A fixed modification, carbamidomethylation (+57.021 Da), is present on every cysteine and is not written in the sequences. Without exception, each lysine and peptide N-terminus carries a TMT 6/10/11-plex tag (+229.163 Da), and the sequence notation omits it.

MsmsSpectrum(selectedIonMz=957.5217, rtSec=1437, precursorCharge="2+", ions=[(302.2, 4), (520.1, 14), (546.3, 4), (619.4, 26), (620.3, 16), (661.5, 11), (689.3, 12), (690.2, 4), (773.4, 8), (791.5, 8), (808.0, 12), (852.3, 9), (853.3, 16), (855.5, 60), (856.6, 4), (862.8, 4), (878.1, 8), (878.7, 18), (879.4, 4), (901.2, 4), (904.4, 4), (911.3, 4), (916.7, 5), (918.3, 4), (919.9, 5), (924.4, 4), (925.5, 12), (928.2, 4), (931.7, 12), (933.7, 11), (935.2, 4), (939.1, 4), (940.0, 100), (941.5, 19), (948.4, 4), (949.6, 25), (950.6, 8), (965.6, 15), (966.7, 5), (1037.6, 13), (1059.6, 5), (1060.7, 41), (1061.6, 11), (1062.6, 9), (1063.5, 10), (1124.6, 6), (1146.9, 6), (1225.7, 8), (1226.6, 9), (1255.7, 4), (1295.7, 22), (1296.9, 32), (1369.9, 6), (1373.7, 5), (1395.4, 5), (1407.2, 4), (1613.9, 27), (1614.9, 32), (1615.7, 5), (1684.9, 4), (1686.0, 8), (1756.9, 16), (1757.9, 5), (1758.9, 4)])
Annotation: 520.1 = y3 +SGK, 619.4 = y4 +V, 791.5 = y6 +GD, 878.7 = y7 +S, 949.6 = y8 +A, 1225.7 = y10 +YI, 1613.9 = y14, 689.3 = b5, 852.3 = b6 +Y, 965.6 = b7 +I, 1295.7 = b11, 773.4 = y6-H2O, 661.5 = a5, 690.2 = b5 13C, 950.6 = y8 13C, 966.7 = b7 13C, 1614.9 = y14 13C
Proposed peptide: APSGFYIASGDVSGK [very high, 99%]
Calculated monoisotopic mass: 1913.0300 Da | Share of listed intensity explained: 32% | Bond coverage: 8 of 14 | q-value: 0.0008 | Source protein: WD repeat-containing protein 1 (WDR1, O75083) | Residues: 67-81 | Organism: Homo sapiens | Termini: one end was not made by the enzyme

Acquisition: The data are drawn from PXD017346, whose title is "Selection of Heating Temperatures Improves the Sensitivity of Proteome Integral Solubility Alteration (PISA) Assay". The sample was sourced from Homo sapiens. Experimental condition: material: cell line lysate. Proteins were proteolysed with trypsin. For these measurements the instrument was Orbitrap Fusion and fragmentation was done by CID. Fragments were measured at unit resolution, so match them within 0.5 m/z.